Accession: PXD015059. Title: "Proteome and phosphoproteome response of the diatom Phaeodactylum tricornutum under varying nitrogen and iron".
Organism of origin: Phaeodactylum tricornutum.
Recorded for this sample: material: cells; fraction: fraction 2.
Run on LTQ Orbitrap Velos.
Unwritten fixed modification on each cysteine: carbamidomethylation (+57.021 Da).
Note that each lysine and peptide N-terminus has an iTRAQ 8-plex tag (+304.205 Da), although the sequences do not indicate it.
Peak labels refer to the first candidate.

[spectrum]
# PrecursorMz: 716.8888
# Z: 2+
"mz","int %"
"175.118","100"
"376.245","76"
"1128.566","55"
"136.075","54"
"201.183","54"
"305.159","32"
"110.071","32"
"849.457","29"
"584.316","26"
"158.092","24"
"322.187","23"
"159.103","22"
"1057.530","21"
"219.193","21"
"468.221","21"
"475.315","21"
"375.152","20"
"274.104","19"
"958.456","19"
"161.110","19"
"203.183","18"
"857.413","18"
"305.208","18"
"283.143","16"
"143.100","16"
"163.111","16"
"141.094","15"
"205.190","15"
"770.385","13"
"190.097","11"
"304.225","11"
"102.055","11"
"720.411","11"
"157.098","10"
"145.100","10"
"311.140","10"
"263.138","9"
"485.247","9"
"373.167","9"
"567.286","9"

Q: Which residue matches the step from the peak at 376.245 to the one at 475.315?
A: The match is valine (V): gap 99.070, residue mass 99.068.

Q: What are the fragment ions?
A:
ion	m/z
y1+	175.118
y2+	322.187
y3+	485.247
y4+	584.316
y6+	770.385
y7+	857.413
y8+	958.456
y9+	1057.530
b1+	376.245
b2+	475.315
b5+	720.411
b6+	849.457
y1-NH3+	158.092
y2-NH3+	305.159
y3-NH3+	468.221
y4-NH3+	567.286
int VY	263.138
int SGE	274.104
int YF-CO	283.143
int YF	311.140
int SGEV	373.167
int TSGE	375.152
Imm-E	102.055
Imm-Y	136.075
whole tag	305.208

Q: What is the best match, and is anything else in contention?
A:
1. AVTSGEVYFR	secure

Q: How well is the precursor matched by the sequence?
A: Calculation gives m/z 716.8905, hence an error of -2.4 ppm.

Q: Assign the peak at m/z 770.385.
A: m/z 770.385, ion y6+, the last 6 residues (GEVYFR), charge 1+.

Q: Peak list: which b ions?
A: b1, b2, b5 and b6.

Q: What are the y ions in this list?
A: y1, y2, y3, y4, y6, y7, y8 and y9.